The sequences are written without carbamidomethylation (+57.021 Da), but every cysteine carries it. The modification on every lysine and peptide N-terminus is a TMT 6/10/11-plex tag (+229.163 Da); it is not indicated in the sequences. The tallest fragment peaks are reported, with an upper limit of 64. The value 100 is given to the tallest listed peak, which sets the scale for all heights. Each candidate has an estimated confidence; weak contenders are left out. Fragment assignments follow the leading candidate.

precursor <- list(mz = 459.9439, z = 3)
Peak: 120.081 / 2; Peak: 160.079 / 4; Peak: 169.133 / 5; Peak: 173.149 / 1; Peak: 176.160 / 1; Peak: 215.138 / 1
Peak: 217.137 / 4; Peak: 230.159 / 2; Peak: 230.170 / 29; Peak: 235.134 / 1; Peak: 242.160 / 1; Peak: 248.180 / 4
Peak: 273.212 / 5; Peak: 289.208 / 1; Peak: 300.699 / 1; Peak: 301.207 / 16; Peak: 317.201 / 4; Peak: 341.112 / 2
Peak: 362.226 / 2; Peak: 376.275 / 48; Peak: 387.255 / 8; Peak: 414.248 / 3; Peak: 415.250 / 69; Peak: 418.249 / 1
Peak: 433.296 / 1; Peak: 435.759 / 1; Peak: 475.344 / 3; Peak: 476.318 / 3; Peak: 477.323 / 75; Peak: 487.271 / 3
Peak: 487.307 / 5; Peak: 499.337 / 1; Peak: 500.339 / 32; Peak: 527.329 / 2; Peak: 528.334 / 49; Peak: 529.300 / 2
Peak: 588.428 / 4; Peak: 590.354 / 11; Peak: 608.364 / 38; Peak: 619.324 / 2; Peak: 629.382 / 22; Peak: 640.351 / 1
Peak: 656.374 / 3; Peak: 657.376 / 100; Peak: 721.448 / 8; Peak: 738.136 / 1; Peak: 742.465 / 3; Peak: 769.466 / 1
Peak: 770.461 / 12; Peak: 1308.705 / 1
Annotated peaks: 376.275: y1 | 477.323: y2 | 608.364: y3 | 721.448: y4 | 301.207: b1 | 415.250: b2 | 528.334: b3 | 657.376: b4 | 770.461: b5 | 230.159: y2-H2O++ | 590.354: y3-H2O | 640.351: b4-NH3 | 273.212: a1 | 387.255: a2 | 500.339: a3 | 629.382: a4 | 742.465: a5 | 230.170: intact tag
Candidate sequences:
- ANLEIMTK	99%
PTMs: only the fixed ones | Elemental formula: C55[13C]8H110N12[15N]2O17S | Calculated mass: 1376.8103 Da | Matched intensity: 88% | Backbone bonds with an ion: 7 of 7 | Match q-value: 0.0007 | Protein: HLA class II histocompatibility antigen, DR alpha chain (HLA-DRA, P01903) | Residues: 93-100 | Species: Homo sapiens | Order not shown by the fragments: none

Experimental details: The sample was obtained from Homo sapiens. The sample: material: lung tissue; clinical group: never-smoker lung adenocarcinoma without EGFR or ALK alteration; extract: tryptic peptides, high-pH reversed-phase fraction, global proteome; fraction: 9. The proteins had been digested by trypsin. How were the spectra acquired? On Q Exactive, using HCD.